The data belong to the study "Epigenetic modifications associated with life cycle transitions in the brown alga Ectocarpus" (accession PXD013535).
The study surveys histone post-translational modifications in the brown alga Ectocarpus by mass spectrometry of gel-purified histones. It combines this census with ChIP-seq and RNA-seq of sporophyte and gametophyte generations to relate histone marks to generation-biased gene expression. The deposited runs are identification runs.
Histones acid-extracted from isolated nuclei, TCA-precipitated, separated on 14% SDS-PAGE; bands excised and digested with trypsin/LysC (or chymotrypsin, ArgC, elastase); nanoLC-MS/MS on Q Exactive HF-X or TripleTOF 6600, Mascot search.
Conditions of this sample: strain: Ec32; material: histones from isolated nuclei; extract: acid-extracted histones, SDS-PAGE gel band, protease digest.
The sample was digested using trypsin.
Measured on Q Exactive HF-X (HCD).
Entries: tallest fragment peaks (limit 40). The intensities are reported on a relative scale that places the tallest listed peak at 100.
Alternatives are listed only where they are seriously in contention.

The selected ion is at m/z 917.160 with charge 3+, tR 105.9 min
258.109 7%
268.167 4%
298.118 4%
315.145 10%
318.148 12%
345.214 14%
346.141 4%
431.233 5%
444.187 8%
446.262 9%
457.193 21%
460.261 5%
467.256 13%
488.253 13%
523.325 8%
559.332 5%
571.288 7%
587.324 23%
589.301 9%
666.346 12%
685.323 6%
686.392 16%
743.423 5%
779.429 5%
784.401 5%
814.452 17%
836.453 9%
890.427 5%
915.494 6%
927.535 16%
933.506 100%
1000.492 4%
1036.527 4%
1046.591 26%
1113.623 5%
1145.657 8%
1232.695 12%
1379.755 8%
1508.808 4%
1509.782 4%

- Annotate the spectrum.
  258.11 is int. QE, 268.17 is int. LPG, 315.15 is int. WQ, 318.15 is b3, 345.21 is y3, 431.23 is b4, 444.19 is int. WQE, 446.26 is y4, 460.26 is a5, 467.26 is y9++, 488.25 is b5, 523.33 is b6-CH4SO, 559.33 is a6, 587.32 is b6, 589.30 is int. PGLGYT, 666.35 is y6, 686.39 is b7, 779.43 is y7, 814.45 is b9, 836.45 is y8, 915.49 is y9-H2O, 927.54 is b10, 933.51 is y9, 1046.59 is y10, 1113.62 is b11, 1145.66 is y11, 1232.70 is y12, 1379.76 is y13, 1508.81 is y14

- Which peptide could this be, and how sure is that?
  VAM(ox)LGVVGAIWQEFSVLPGLGYTPTK, 99%